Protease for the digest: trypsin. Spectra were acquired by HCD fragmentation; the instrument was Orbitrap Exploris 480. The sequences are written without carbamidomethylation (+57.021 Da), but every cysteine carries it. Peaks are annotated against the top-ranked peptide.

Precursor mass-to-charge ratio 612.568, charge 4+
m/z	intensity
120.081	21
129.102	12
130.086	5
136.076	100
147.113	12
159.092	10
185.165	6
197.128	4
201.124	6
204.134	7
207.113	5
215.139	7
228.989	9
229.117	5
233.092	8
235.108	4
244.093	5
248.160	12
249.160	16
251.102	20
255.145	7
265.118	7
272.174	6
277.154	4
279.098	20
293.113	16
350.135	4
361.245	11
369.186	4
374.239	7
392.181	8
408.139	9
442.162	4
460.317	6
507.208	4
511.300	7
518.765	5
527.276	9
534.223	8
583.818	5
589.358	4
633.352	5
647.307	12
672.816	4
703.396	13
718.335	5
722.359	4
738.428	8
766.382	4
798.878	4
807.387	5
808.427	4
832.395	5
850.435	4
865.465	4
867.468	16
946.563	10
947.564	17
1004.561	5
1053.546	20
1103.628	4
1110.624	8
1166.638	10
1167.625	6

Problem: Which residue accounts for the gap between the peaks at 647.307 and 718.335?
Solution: The gap comes to 71.028. The residue that fits is alanine (A), residue mass 71.037.

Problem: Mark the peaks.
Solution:
147.113	y1 +K
248.160	y2 +T
361.245	y3 +L
460.317	y4 +V
589.358	y5 +E
703.396	y6 +N
1004.561	y9 +STL
1103.628	y10 +V
808.427	y14++
865.465	y15++ +N
534.223	b4
647.307	b5 +L
718.335	b6 +A
832.395	b7 +N
672.816	b11++
722.359	b12++ +V
129.102	y1-H2O
130.086	y1-NH3
807.387	b14-H2O++
120.081	imm(F)

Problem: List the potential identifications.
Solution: KM(+15.99)EELANFLDHVSTLNEVLTK
Probability correct: 99%

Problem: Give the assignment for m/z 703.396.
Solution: At m/z 703.396 the ion is y6, which denotes the last 6 residues (NEVLTK), charge 1+.

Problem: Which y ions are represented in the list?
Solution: y1, y2, y3, y4, y5, y6, y9, y10, y14 and y15.